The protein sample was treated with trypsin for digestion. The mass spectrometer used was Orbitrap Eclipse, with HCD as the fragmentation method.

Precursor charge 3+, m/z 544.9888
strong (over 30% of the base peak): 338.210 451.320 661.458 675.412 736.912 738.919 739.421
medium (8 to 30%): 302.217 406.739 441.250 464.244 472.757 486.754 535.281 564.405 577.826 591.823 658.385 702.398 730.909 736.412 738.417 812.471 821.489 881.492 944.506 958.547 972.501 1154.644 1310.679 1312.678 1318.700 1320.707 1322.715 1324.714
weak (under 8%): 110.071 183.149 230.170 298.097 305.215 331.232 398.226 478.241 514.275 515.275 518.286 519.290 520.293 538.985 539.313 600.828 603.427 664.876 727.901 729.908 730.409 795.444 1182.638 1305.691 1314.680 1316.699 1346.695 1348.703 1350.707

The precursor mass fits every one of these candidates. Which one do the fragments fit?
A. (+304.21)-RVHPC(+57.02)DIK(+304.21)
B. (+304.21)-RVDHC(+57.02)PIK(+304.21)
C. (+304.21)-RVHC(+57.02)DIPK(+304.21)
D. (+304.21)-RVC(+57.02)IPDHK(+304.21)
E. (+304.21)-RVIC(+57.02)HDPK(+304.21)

The answer is B. How many b and y ions match? 5 for A, 15 for B, 7 for C, 3 for D and 3 for E.

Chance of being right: 99%
Peaks accounted for: {"110.071": "H immonium", "298.097": "HC(+57.02) internal", "305.215": "intact tag", "331.232": "y(3)++", "338.210": "b(3)++", "398.226": "b(4)-NH3++", "406.739": "b(4)++", "451.320": "y(1)", "478.241": "b(5)-NH3++", "486.754": "b(5)++", "535.281": "b(6)++", "538.985": "prec-H2O+++", "539.313": "prec-NH3+++", "564.405": "y(2)", "577.826": "y(7)-H2O++", "591.823": "b(7)++", "658.385": "b(3)-NH3", "661.458": "y(3)", "675.412": "b(3)", "795.444": "b(4)-NH3", "812.471": "b(4)", "821.489": "y(4)", "944.506": "a(5)", "958.547": "y(5)", "972.501": "b(5)", "1154.644": "a(7)", "1182.638": "b(7)"}